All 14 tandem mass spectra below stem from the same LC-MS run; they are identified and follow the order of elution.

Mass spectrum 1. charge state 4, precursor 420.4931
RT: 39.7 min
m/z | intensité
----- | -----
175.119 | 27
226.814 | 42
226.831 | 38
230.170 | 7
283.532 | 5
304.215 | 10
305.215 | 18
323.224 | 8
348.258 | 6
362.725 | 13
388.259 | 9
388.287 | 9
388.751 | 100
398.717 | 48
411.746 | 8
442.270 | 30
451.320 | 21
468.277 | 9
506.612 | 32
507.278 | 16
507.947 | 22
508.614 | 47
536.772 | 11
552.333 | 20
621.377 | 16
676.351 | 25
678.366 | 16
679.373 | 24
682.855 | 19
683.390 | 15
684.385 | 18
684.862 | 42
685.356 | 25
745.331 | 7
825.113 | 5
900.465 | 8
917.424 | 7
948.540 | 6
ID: [+304.2071]-YRGDFEK[+304.2071]R (prob. 0.95)
Calculated mass: 1677.9448 Da
Precursor mass error: -0.9 ppm
Annotation: y_1 (175.119) | y_2++ (304.215) | intact tag (305.215) | b_4++ (398.717) | y_4++ (442.270) | b_1 (468.277) | b_6++ (536.772)

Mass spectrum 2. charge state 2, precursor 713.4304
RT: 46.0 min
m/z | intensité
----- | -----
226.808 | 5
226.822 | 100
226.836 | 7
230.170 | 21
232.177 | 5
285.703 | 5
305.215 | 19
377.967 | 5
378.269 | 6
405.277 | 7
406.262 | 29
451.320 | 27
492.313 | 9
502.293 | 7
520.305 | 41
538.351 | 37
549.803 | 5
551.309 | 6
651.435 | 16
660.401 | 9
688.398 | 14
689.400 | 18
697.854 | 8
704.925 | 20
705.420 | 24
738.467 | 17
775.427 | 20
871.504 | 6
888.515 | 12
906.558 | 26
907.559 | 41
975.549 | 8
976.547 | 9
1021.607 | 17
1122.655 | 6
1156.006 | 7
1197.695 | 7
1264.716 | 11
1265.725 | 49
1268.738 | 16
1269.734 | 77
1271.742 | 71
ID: [+304.2071]-TNPASISK[+304.2071] (prob. 0.99)
Calculated mass: 1424.8484 Da
Precursor mass error: -1.5 ppm
Annotation: intact tag (305.215) | a_1 (378.269) | b_1 (406.262) | y_1 (451.320) | a_2 (492.313) | b_2-H2O (502.293) | b_2 (520.305) | y_2 (538.351) | y_3 (651.435) | a_4 (660.401) | b_4 (688.398) | y_4 (738.467) | b_5 (775.427) | b_6 (888.515) | y_6 (906.558) | b_7 (975.549) | b_7 iso1 (976.547)

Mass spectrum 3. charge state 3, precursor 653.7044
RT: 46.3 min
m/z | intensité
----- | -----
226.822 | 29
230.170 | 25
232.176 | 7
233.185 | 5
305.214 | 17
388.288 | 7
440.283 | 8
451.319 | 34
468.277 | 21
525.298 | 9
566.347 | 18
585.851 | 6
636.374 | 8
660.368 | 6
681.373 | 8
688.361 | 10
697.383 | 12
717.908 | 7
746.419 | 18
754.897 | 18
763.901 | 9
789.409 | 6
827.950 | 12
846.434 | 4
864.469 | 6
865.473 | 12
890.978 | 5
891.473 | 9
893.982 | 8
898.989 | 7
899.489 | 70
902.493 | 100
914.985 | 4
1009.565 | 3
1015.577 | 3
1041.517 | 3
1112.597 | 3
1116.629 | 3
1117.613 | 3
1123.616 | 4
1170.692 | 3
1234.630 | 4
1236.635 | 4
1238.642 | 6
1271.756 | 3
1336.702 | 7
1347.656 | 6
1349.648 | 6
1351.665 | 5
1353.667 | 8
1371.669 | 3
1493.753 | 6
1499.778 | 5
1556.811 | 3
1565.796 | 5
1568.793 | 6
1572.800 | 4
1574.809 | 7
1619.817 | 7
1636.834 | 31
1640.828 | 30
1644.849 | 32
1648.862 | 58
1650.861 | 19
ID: [+304.2071]-YGYTGK[+304.2071]DDK[+304.2071] (prob. 0.99)
Calculated mass: 1958.0931 Da
Precursor mass error: -0.9 ppm
Annotation: intact tag (305.214) | a_1 (440.283) | y_1 (451.319) | b_1 (468.277) | b_2 (525.298) | y_2 (566.347) | y_5++ (585.851) | y_6++ (636.374) | a_3 (660.368) | y_3 (681.373) | b_3 (688.361) | b_7++ (697.383) | y_7++ (717.908) | y_8++ (746.419) | b_8++ (754.897) | b_4 (789.409) | b_5 (846.434) | y_5 (1170.692)

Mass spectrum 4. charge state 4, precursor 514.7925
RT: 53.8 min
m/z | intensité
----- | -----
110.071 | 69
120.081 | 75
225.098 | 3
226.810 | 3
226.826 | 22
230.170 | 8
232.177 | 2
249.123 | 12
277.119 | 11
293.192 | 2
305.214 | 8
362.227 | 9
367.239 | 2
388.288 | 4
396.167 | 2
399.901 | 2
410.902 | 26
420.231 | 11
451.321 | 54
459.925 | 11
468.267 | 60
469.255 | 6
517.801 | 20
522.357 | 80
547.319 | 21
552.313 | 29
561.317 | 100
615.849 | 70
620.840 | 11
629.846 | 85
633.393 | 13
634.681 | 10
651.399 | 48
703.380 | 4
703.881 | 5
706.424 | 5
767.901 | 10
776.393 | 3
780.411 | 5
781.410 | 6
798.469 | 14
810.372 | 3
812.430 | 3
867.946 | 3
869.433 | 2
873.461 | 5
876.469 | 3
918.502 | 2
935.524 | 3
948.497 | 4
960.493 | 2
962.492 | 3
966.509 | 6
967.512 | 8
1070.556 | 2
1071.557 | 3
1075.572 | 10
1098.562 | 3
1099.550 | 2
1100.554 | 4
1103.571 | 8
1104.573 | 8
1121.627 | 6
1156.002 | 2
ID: [+304.2071]-YVRPDVSHFEAK[+304.2071] (prob. 0.99)
Calculated mass: 2055.1399 Da
Precursor mass error: +0.5 ppm
Annotation: H immonium (110.071) | F immonium (120.081) | int. SH (225.098) | int. FE-CO (249.123) | int. FE (277.119) | intact tag (305.214) | b_3++ (362.227) | b_8+++ (420.231) | y_1 (451.321) | b_5++ (468.267) | b_9+++ (469.255) | b_6++ (517.801) | y_2 (522.357) | b_7-H2O++ (552.313) | b_7++ (561.317) | b_8-H2O++ (620.840) | b_8++ (629.846) | y_3-H2O (633.393) | y_3 (651.399) | b_9++ (703.380) | b_9++ iso1 (703.881) | b_3-NH3 (706.424) | b_10++ (767.901) | y_4 (798.469) | b_5-NH3 (918.502) | b_5 (935.524) | b_7 (1121.627)

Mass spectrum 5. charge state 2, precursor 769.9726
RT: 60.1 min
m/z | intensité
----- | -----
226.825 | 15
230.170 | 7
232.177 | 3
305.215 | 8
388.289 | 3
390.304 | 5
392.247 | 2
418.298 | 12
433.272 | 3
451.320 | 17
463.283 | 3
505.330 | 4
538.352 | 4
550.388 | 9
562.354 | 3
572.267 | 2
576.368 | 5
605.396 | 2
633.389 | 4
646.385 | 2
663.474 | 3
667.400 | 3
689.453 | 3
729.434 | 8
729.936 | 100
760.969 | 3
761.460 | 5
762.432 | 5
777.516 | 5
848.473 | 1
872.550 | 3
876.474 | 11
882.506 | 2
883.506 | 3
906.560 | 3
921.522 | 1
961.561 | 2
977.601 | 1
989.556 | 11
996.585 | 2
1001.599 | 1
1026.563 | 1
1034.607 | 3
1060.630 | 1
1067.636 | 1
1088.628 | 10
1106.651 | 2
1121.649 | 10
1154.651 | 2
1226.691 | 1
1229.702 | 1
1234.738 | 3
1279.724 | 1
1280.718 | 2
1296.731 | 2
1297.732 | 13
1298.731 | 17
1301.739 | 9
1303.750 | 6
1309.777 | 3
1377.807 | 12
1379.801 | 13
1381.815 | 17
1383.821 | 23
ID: [+304.2071]-ISGAENIVK[+304.2071] (prob. 0.99)
Calculated mass: 1537.9325 Da
Precursor mass error: -1.2 ppm
Annotation: intact tag (305.215) | a_1 (390.304) | b_1 (418.298) | y_1 (451.320) | b_2 (505.330) | y_2 (550.388) | b_3 (562.354) | a_4 (605.396) | b_4 (633.389) | y_3 (663.474) | parent-H2O++ (760.969) | parent-NH3++ (761.460) | b_5 (762.432) | y_4 (777.516) | b_6 (876.474) | y_5 (906.560) | a_7 (961.561) | y_6 (977.601) | b_7 (989.556) | a_8 (1060.630) | b_8 (1088.628) | y_8 (1121.649)

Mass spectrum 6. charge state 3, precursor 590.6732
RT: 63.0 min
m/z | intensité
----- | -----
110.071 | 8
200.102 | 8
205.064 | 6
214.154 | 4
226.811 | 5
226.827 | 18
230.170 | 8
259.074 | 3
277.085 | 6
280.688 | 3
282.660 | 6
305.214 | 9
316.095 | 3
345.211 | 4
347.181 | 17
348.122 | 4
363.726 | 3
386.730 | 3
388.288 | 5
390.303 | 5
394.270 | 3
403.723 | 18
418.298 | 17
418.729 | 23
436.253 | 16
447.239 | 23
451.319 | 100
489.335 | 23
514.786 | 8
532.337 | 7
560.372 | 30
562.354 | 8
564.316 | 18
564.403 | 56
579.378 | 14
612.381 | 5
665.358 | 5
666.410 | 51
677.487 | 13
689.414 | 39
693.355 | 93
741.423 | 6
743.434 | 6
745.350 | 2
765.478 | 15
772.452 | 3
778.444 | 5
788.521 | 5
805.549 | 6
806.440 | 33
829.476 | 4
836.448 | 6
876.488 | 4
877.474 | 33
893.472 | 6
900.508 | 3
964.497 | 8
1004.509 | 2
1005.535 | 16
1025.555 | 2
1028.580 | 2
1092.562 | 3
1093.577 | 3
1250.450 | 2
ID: [+304.2071]-MQELAQVSQK[+304.2071] (prob. 0.99)
Calculated mass: 1769.0003 Da
Precursor mass error: -1.4 ppm
Annotation: int. AQ (200.102) | intact tag (305.214) | b_1 (436.253) | y_1 (451.319) | y_2-NH3 (562.354) | b_2 (564.316) | y_2 (579.378) | a_3 (665.358) | y_3 (666.410) | b_3 (693.355) | y_4 (765.478) | a_4 (778.444) | b_4 (806.440) | b_5 (877.474) | b_6 (1005.535)
Likely co-fragmented peptide: [+304.2071]-IAAEM[+15.9949]GAQIIK[+304.2071]/3 at m/z 590.35, with b_2 (489.335) | b_3 (560.372) | y_2 (564.403) | y_3 (677.487) | b_4 (689.414) | y_4 (805.549) | b_5 (836.448) | b_6 (893.472) | b_8 (1092.562)

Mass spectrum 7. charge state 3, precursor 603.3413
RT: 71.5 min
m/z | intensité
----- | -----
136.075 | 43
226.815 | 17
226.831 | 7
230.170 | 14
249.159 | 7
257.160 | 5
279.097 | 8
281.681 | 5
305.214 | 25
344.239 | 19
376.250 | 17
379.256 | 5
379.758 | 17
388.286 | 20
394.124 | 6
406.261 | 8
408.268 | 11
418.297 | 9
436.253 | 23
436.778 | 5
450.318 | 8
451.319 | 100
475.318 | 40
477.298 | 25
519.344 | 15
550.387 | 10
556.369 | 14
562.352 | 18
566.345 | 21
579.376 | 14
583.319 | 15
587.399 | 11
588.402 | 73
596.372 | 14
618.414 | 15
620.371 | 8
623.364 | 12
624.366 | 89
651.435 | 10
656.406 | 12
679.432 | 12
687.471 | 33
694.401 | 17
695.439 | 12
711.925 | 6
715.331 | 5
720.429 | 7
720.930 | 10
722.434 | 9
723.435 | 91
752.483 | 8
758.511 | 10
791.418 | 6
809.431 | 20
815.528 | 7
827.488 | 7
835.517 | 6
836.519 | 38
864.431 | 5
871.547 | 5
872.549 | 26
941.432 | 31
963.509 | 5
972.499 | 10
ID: [+304.2071]-TAFVLYDDQK[+304.2071] (prob. 0.99)
Calculated mass: 1807.0013 Da
Precursor mass error: +0.4 ppm
Annotation: Y immonium (136.075) | int. YD (279.097) | y_2-NH3++ (281.681) | intact tag (305.214) | int. YDD (394.124) | b_1 (406.261) | y_1 (451.319) | b_2 (477.298) | y_2-NH3 (562.352) | y_2 (579.376) | a_3 (596.372) | b_3 (624.366) | y_3 (694.401) | a_4 (695.439) | b_4 (723.435) | y_4-H2O (791.418) | y_4 (809.431) | b_5 (836.519) | y_5 (972.499)
Likely co-fragmented peptide: [+304.2071]-AVLVAGGVEAEK[+304.2071]LDK[+304.2071]/4 at m/z 603.62, with b_2 (475.318) | y_2 (566.345) | b_3 (588.402) | y_3 (679.432) | b_4 (687.471) | b_5 (758.511) | b_6 (815.528) | b_7 (872.549)

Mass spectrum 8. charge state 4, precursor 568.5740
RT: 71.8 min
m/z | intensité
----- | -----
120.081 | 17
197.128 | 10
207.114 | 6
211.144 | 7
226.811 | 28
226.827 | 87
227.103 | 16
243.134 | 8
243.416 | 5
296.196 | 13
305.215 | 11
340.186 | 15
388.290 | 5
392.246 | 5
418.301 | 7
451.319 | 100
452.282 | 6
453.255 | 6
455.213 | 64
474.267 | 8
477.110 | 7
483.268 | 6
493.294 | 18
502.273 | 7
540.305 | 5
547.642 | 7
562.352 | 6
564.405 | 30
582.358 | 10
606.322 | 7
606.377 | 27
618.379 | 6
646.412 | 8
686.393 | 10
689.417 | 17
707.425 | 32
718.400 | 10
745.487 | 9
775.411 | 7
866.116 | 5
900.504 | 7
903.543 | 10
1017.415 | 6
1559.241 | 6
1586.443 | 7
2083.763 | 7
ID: [+304.2071]-STLTPVVISNM[+15.9949]DEIK[+304.2071] (prob. 0.99)
Calculated mass: 2270.2689 Da
Precursor mass error: -0.9 ppm
Annotation: int. PVV (296.196) | intact tag (305.215) | b_1 (392.246) | y_1 (451.319) | b_2 (493.294) | y_2 (564.405) | b_3 (606.377) | b_4-H2O (689.417) | b_4 (707.425) | b_6 (903.543)

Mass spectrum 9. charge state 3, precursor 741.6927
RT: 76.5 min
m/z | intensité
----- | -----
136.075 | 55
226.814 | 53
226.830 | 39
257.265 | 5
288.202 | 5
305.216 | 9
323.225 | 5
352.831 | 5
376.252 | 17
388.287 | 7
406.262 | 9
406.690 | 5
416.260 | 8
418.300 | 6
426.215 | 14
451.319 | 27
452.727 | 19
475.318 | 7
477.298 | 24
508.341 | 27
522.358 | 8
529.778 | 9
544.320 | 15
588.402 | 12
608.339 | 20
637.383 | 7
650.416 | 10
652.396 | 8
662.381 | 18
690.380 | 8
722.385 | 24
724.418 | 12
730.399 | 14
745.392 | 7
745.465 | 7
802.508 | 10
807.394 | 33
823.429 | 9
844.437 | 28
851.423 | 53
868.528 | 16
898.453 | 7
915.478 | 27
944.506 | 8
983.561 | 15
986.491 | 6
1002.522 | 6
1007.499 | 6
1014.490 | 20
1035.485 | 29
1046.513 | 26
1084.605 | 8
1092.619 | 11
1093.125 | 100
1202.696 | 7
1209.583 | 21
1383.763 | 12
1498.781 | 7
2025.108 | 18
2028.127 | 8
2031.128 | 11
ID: [+304.2071]-TAMNEYYMANWQQLR (prob. 0.99)
Calculated mass: 2222.0573 Da
Precursor mass error: -0.5 ppm
Annotation: Y immonium (136.075) | y_2 (288.202) | intact tag (305.216) | b_1 (406.262) | y_3 (416.260) | b_2 (477.298) | y_4 (544.320) | b_3 (608.339) | b_4 (722.385) | y_5 (730.399) | a_5 (823.429) | y_6 (844.437) | b_5 (851.423) | y_7-NH3 (898.453) | y_7 (915.478) | a_6 (986.491) | b_6 (1014.490) | y_8 (1046.513) | y_9 (1209.583)
Likely co-fragmented peptide: [+304.2071]-WSNDPMIMGYSEGK[+304.2071]/3 at m/z 741.71, with y_1 (451.319) | y_2 (508.341) | y_3 (637.383) | y_4 (724.418) | b_4 (807.394) | y_6 (944.506) | b_6 (1035.485)

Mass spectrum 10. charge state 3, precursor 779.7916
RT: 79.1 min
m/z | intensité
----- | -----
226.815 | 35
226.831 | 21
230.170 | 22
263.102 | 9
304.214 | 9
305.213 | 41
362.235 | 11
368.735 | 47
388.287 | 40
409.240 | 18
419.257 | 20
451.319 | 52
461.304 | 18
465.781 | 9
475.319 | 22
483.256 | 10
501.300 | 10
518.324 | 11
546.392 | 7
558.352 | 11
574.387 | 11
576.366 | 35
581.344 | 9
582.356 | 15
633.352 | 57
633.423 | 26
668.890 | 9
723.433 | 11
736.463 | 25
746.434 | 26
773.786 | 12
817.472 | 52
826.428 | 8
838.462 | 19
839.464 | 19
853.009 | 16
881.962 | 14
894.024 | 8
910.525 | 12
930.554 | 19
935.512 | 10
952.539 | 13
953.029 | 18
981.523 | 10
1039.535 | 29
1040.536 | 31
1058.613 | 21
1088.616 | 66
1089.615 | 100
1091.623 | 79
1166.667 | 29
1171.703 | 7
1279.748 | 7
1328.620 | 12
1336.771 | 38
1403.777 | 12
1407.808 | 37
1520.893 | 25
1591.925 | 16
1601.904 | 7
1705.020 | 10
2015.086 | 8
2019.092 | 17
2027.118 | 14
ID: [+304.2071]-NVDLALAGITITDERK[+304.2071] (prob. 0.99)
Calculated mass: 2336.3561 Da
Precursor mass error: -1.3 ppm
Annotation: y_2++ (304.214) | intact tag (305.213) | y_3++ (368.735) | b_1 (419.257) | y_1 (451.319) | b_2-NH3 (501.300) | b_2 (518.324) | b_3 (633.352) | y_9++ (668.890) | y_3 (736.463) | b_4 (746.434) | parent-H2O+++ (773.786) | b_5 (817.472) | y_13++ (853.009) | y_14++ (910.525) | b_6 (930.554) | y_5-NH3 (935.512) | y_5 (952.539) | b_8 (1058.613) | y_7 (1166.667) | b_9 (1171.703) | y_8 (1279.748) | y_9 (1336.771) | y_10 (1407.808) | y_11 (1520.893) | y_12 (1591.925) | b_13 (1601.904) | y_13 (1705.020)

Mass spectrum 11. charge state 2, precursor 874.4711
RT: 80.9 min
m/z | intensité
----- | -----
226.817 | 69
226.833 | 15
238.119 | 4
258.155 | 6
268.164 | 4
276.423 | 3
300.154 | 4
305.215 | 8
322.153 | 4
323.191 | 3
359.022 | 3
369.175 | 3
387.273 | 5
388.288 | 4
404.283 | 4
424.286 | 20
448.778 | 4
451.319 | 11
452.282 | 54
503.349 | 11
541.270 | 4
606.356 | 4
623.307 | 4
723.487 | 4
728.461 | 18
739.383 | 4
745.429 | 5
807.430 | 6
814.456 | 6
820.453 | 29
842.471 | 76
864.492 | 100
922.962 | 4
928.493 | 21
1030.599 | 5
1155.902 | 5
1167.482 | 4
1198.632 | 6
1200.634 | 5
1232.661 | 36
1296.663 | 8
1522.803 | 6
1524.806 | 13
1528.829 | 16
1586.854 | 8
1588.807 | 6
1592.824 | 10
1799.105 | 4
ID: [+304.2071]-FPGVDPLLGPEM[+15.9949]R (prob. 0.90)
Calculated mass: 1746.9299 Da
Precursor mass error: -1.3 ppm
Annotation: y_2-CH4SO (258.155) | int. LGP (268.164) | intact tag (305.215) | y_2 (322.153) | int. PGVD (369.175) | a_1 (424.286) | b_1 (452.282) | y_5-CH4SO (541.270) | b_3 (606.356) | b_5 (820.453) | parent-CH4SO++ (842.471) | y_8-CH4SO (864.492) | y_8 (928.493) | b_7 (1030.599) | y_12-CH4SO (1232.661) | y_12 (1296.663)

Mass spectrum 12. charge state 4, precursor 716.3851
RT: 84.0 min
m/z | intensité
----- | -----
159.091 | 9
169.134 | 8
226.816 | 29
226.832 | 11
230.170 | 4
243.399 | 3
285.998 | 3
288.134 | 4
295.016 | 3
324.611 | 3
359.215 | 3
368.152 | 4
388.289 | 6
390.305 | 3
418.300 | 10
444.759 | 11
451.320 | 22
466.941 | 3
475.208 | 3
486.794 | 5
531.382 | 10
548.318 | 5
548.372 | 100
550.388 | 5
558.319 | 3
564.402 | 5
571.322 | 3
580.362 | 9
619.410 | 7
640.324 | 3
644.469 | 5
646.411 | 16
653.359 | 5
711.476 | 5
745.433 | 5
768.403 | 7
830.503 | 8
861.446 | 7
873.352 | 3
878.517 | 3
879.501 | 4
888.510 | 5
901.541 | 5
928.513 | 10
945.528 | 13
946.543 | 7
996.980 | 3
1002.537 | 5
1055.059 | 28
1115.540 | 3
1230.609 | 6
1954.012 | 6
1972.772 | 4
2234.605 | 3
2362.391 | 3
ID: [+304.2071]-LIDANGGPVWTEEGFAALHEK[+304.2071] (prob. 0.99)
Calculated mass: 2861.5209 Da
Precursor mass error: -3.3 ppm
Annotation: W immonium (159.091) | y_3++ (359.215) | a_1 (390.305) | b_1 (418.300) | y_1 (451.320) | y_6++ (486.794) | b_2 (531.382) | y_2 (580.362) | b_3 (646.411) | y_9++ (653.359) | y_11++ (768.403) | y_4 (830.503) | y_12++ (861.446) | b_6 (888.510) | y_5 (901.541) | b_7-NH3 (928.513) | b_7 (945.528)

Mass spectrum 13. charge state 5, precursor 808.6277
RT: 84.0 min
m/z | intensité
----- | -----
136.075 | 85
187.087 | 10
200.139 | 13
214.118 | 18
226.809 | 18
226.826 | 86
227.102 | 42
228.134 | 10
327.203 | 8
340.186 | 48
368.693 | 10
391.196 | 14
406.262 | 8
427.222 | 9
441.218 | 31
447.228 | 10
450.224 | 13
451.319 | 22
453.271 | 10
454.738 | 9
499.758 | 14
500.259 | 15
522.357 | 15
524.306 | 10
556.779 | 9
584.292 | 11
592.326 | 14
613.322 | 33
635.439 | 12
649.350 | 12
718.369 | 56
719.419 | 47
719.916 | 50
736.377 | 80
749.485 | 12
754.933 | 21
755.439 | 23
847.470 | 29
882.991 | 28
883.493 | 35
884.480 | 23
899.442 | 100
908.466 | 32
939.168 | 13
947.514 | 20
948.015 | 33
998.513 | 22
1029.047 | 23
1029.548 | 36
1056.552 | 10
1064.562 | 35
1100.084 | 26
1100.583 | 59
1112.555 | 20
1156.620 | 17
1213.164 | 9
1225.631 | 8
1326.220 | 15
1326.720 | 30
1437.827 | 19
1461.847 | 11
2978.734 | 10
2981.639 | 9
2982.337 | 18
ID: [+304.2071]-TADGSYVNLYPELLAAYEAGQAPK[+304.2071]PNIHGNTR (prob. 0.99)
Calculated mass: 4038.1096 Da
Precursor mass error: -1.9 ppm
Annotation: Y immonium (136.075) | int. NL-CO (200.139) | int. VN (214.118) | int. PE (227.102) | int. NL (228.134) | int. VNL (327.203) | y_6-H2O++ (340.186) | int. NLY (391.196) | b_1 (406.262) | y_4 (447.228) | int. PELL (453.271) | y_8++ (454.738) | int. PELLA (524.306) | y_5 (584.292) | b_3 (592.326) | b_4 (649.350) | b_5-H2O (718.369) | y_10++ (719.419) | y_10++ iso1 (719.916) | b_5 (736.377) | y_11++ (754.933) | y_11++ iso1 (755.439) | y_13++ (847.470) | y_14++ (882.991) | y_14++ iso1 (883.493) | y_22+++ (884.480) | b_6 (899.442) | y_8 (908.466) | y_15++ (947.514) | y_15++ iso1 (948.015) | b_7 (998.513) | y_16++ (1029.047) | y_16++ iso1 (1029.548) | y_17++ (1064.562) | y_18++ (1100.084) | y_18++ iso1 (1100.583) | b_8 (1112.555) | y_19++ (1156.620) | y_20++ (1213.164) | b_9 (1225.631) | y_22++ (1326.220) | y_22++ iso1 (1326.720) | y_10 (1437.827)

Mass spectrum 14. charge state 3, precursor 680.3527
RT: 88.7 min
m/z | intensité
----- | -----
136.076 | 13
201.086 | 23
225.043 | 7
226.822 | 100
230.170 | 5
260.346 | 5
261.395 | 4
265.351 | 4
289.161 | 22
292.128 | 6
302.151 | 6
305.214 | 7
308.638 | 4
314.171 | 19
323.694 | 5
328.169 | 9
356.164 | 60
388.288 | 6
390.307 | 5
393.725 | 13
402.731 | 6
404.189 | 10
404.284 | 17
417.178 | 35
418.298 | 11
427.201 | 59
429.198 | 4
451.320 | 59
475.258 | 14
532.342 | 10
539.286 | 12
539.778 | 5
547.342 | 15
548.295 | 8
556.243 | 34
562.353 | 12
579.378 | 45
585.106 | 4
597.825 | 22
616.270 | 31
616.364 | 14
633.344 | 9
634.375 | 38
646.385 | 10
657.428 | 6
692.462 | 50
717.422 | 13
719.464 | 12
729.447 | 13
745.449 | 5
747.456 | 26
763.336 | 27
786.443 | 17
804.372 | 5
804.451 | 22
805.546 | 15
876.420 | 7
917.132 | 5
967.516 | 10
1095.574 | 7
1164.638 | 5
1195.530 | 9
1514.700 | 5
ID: [+304.2071]-LESIPGFDIFPDDNR (prob. 0.99)
Calculated mass: 2038.0332 Da
Precursor mass error: +1.5 ppm
Annotation: y_2 (289.161) | int. PGF (302.151) | intact tag (305.214) | y_5++ (308.638) | a_1 (390.307) | y_3 (404.189) | int. PGFD (417.178) | b_1 (418.298) | b_2 (547.342) | y_5 (616.270) | b_3-H2O (616.364) | b_3 (634.375) | a_4 (719.464) | b_4-H2O (729.447) | b_4 (747.456) | y_6 (763.336) | y_7 (876.420) | y_10 (1195.530)

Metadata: Proteolytic enzyme: trypsin. Run on Orbitrap Fusion Lumos.